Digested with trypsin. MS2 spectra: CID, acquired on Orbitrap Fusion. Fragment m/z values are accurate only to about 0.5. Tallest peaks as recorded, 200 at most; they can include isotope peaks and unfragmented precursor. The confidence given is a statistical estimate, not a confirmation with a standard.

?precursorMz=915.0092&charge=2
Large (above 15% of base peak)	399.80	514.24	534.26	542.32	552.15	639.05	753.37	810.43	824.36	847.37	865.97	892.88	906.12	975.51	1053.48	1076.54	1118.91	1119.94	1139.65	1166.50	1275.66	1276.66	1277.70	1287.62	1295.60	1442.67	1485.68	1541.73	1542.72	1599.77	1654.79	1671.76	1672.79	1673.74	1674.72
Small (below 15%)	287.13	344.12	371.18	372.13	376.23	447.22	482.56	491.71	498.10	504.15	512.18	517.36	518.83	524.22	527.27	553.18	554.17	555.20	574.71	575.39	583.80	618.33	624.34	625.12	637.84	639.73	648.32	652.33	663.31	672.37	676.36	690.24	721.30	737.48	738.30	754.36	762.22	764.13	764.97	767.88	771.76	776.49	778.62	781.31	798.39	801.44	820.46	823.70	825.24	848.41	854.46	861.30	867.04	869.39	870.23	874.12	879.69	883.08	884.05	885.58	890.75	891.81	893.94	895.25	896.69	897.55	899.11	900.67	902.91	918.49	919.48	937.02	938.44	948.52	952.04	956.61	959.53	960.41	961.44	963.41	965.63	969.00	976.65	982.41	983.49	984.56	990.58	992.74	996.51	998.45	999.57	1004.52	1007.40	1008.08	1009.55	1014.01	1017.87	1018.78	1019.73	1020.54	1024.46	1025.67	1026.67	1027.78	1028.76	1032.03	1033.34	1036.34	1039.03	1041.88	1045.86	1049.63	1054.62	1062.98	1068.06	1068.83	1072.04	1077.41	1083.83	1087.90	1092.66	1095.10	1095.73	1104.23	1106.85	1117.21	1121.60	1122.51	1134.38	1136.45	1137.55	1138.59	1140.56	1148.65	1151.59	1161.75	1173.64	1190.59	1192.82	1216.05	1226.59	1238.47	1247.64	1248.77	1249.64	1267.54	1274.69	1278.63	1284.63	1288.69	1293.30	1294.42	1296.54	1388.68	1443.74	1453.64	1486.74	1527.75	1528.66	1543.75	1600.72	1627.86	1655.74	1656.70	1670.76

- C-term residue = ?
  It is arginine (R).

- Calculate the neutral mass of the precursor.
  The calculation (m/z − 1.00728) × 2 returns 1828.004 Da.

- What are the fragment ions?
  534.26 (y(4)), 663.31 (y(5)), 776.49 (y(6)), 847.37 (y(7)), 918.49 (y(8)), 975.51 (y(9)), 1076.54 (y(10)), 1190.59 (y(11)), 1287.62 (y(12)), 1388.68 (y(13)), 1485.68 (y(14)), 1542.72 (y(15)), 287.13 (b(1)), 344.12 (b(2)), 542.32 (b(4)), 753.37 (b(6)), 854.46 (b(7)), 982.41 (b(9)), 1053.48 (b(10)), 1166.50 (b(11)), 1295.60 (b(12)), 1442.67 (b(13)), 1541.73 (b(14)), 1654.79 (b(15)), 524.22 (b(4)-H2O), 514.24 (a(4)), 1138.59 (a(11)), 906.12 (precursor-H2O(2+)), 754.36 (b(6) iso1), 848.41 (y(7) iso1), 976.65 (y(9) iso1), 983.49 (b(9) iso1), 1054.62 (b(10) iso1), 1077.41 (y(10) iso1), 1288.69 (y(12) iso1), 1296.54 (b(12) iso1), 1443.74 (b(13) iso1), 1486.74 (y(14) iso1), 1543.75 (y(15) iso1), 1655.74 (b(15) iso1)

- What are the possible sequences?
  (+229.16)-GGPTPNTGAALEFVLR (99%)

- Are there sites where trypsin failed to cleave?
  None were missed.

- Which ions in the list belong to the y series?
  y4, y5, y6, y7, y8, y9, y10, y11, y12, y13, y14 and y15.

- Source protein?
  Collagen alpha-3(VI) chain (COL6A3, P12111), residues 1102 to 1117.